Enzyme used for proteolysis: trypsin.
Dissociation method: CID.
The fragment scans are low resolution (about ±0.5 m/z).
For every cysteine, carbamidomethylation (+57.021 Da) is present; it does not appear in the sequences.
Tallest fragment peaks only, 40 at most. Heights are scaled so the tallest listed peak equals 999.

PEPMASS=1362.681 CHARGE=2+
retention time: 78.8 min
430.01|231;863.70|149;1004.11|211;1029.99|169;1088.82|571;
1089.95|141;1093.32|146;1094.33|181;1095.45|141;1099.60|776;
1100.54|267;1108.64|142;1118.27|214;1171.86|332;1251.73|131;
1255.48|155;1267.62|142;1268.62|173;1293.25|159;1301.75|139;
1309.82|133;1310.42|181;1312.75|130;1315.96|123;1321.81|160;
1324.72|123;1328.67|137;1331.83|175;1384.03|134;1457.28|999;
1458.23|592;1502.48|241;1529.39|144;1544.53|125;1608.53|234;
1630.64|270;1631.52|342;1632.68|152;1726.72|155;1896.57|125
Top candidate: (pyro)-QVGDLVAYAGHPLGSYAEEQILPADK
Assignment confidence: 60%
Other possibilities: none close
What each peak is: 430.01 (y4), 1029.99 (y19++), 1094.33 (b11), 1095.45 (b11 isotope), 1171.86 (y22++), 1630.64 (y15)